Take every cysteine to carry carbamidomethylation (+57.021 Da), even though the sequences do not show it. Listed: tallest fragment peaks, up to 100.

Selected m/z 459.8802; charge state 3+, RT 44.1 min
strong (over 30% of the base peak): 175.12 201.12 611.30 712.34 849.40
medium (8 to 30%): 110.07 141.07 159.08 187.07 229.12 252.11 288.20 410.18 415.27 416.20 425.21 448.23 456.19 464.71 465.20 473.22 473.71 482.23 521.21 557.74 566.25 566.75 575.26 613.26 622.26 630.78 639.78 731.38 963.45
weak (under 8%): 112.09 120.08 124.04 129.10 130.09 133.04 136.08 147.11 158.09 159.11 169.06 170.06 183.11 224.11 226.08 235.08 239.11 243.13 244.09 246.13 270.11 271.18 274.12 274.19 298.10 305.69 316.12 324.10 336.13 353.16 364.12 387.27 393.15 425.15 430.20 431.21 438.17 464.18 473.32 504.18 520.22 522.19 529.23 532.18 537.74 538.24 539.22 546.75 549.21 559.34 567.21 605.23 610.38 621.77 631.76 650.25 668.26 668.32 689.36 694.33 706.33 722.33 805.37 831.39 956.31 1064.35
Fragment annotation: 110.07 imm H, 112.09 imm R-NH3, 133.04 imm C(cam), 136.08 imm Y, 158.09 y1-NH3, 159.08 internal EG-CO, 169.06 internal EG-H2O, 175.12 y1, 187.07 internal EG, 201.12 a2, 224.11 internal NH-CO, 226.08 internal EN-H2O, 229.12 b2, 239.11 internal HT, 244.09 internal EN, 246.13 internal CI-CO, 252.11 internal NH, 271.18 y2-NH3, 274.12 internal CI, 288.20 y2, 298.10 internal EGE-H2O, 316.12 internal EGE, 324.10 internal YC, 353.16 internal NHT, 416.20 y6-H2O 2+, 425.15 internal TYC, 425.21 y6 2+, 431.21 y3-NH3, 438.17 internal GENH, 448.23 y3, 473.22 y7-H2O 2+, 473.71 y7-NH3 2+, 482.23 y7 2+, 537.74 y8-H2O 2+, 538.24 y8-NH3 2+, 546.75 y8 2+, 566.25 y9-H2O 2+, 566.75 y9-NH3 2+, 575.26 y9 2+, 611.30 y4, 630.78 y10-H2O 2+, 639.78 y10 2+, 694.33 y5-H2O, 712.34 y5, 831.39 y6-H2O, 849.40 y6, 963.45 y7
Ranked matches:
1) VEGENHTYCIR: firm
Formula: C57H88N18O20S
Calculated monoisotopic mass: 1376.6143 Da
Mass error: +3.2 ppm
Bond coverage: 10 of 10
Precursor neutral mass: 1376.619 Da

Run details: The sample was sourced from Homo sapiens. Sample details: clinical group: histologically normal; time: adult; material: gallbladder; extract: basic reversed-phase peptide fractionation; method: basic reversed-phase fractionation, LTQ Orbitrap Elite; fraction: 19. Fragmentation mode: HCD.